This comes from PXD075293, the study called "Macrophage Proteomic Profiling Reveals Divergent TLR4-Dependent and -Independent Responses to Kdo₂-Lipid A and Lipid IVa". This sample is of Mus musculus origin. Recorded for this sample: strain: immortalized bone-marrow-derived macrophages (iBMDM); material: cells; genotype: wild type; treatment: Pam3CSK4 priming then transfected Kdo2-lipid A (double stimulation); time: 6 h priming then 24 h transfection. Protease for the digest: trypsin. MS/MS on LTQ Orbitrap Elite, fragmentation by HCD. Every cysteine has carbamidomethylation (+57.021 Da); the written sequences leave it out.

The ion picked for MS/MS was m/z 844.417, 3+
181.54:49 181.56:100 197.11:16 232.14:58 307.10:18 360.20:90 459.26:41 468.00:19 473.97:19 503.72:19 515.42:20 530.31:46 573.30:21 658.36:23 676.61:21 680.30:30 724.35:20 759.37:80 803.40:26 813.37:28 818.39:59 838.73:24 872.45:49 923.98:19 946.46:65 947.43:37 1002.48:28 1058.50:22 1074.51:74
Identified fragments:
232.14 y2
360.20 y3
459.26 y4
530.31 y5
658.36 y6
818.39 y7
946.46 y8
1074.51 y9
759.37 b6
872.45 b7
838.73 precursor-NH3+++
Interpretation: CKEDLILQSEQIQQCQAVQGR
How sure: 0.99
Mods: only the fixed ones
Share of listed intensity explained: 54%
Backbone bonds with an ion: 10 of 20
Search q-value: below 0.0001
Source protein: Adhesion G protein-coupled receptor E1 (Adgre1, Q61549)
Protein positions: 373-393
Species: Mus musculus
Precursor neutral mass: 2530.229 Da